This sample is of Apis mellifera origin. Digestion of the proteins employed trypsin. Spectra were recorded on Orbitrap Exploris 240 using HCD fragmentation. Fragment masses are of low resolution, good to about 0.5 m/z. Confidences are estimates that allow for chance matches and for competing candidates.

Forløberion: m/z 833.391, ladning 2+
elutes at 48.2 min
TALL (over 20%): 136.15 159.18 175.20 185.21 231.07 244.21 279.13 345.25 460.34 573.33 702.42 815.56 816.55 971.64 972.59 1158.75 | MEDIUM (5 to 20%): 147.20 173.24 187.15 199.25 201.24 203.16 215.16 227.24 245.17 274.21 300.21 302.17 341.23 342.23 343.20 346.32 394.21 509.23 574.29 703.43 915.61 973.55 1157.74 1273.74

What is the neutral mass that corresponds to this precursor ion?
From (m/z − 1.00728) × 2 we get 1664.767 Da.

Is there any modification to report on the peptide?
Negative.

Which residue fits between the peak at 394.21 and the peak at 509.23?
The gap comes to 115.02. The residue that fits is aspartate (D), residue mass 115.03.

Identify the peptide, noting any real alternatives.
DDYDWGVLELDAVR
Match confidence: 99%

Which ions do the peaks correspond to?
136.15: imm. Y
159.18: imm. W
175.20: y1
203.16: a2
231.07: b2
274.21: y2
345.25: y3
394.21: b3
460.34: y4
509.23: b4
573.33: y5
702.42: y6
815.56: y7
971.64: y9
1157.74: y10

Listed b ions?
b2, b3 and b4.

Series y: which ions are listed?
y1, y2, y3, y4, y5, y6, y7, y9 and y10.

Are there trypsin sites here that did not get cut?
Missed sites: 0.

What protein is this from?
Cytochrome b5-related protein (LOC413264, A0A7M7MLX6), residues 337 to 350.